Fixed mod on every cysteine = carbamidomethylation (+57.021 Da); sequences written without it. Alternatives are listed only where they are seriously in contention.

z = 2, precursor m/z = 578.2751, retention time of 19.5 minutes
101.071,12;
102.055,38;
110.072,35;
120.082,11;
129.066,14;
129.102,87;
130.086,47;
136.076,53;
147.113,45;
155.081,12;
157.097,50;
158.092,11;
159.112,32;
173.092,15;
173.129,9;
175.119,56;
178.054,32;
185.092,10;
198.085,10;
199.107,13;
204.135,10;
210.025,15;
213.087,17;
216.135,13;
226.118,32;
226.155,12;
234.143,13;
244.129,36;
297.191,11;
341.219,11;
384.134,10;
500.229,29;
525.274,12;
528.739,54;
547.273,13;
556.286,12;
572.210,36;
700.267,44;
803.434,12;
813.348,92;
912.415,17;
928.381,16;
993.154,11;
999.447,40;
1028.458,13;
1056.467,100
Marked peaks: 147.113 is y1 +K | 204.135 is y2 +G | 572.210 is y5 +E(+21.98)GC | 700.267 is y6 +Q | 813.348 is y7 +L | 912.415 is y8 +V | 999.447 is y9 +S | 500.229 is y9++ | 1056.467 is y10 +G | 528.739 is y10++ | 157.097 is b2 +VG | 244.129 is b3 +S | 130.086 is y1-NH3 | 226.118 is b3-H2O | 129.102 is a2 | 216.135 is a3 | 341.219 is internal VLQ | 101.071 is Imm-Q
Assignment: VGSVLQEGCGK, carrying a sodium ion in place of a proton (+21.982 Da) at an undetermined site - fairly confident, 90%
Taxon: Homo sapiens
Precursor neutral mass: 1154.536 Da

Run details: Sample: Homo sapiens. Conditions of this sample: strain: HepG2; material: cells; genotype: FLAG-tagged Fam20C overexpression; extract: anti-FLAG immunoprecipitation, in-gel digest. The protease here was trypsin. Mass spectrometer: Q Exactive. Fragmentation method: HCD.